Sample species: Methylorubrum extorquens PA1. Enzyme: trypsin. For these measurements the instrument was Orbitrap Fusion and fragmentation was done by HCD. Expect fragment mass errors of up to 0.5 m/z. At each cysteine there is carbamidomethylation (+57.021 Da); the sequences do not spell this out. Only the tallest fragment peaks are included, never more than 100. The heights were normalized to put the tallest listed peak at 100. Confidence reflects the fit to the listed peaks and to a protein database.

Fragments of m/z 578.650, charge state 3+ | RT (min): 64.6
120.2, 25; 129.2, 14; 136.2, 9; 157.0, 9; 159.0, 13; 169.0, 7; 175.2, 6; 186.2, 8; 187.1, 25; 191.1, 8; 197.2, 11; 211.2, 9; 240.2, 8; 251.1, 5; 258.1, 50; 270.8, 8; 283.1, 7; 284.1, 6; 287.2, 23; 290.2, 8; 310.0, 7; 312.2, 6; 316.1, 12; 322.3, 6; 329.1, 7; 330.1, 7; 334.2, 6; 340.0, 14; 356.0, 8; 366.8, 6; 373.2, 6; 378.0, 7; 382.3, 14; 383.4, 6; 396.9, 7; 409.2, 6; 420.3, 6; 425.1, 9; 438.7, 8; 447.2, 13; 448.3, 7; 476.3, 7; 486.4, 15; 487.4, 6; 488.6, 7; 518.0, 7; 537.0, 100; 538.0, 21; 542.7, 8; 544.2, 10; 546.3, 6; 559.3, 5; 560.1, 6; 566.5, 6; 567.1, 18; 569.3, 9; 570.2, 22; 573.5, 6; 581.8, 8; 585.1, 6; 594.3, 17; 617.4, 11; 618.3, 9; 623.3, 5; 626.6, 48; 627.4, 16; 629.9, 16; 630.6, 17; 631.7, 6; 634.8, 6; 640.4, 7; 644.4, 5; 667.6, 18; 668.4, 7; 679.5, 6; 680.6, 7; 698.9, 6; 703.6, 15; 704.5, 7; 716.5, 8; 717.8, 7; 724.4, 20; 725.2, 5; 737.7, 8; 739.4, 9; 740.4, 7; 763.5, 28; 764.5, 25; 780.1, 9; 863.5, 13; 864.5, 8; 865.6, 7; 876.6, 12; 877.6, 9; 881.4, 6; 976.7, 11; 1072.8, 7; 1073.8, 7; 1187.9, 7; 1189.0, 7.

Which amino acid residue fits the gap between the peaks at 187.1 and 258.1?
A difference of 71.0 is observed; it matches alanine (A), residue mass 71.0.

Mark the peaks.
y1 175.2 | y6 626.6 | y7 763.5 | y7++ 382.3 | y8 876.6 | y10 1072.8 | y10++ 537.0 | y12++ 629.9 | y13++ 703.6 | y14++ 739.4 | b2 187.1 | b3 258.1 | b4 329.1 | b5 476.3 | b10++ 486.4 | b2-H2O 169.0 | b3-H2O 240.2 | a2 or y3++ 159.0 | y11++ or b12-H2O++ 594.3 | imm(F) 120.2 | y6 isotope 627.4

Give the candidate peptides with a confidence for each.
  ADAAFADPVIHPLVAAR (confident, 99%)

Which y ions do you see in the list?
y1, y6, y7, y8, y10, y12, y13 and y14.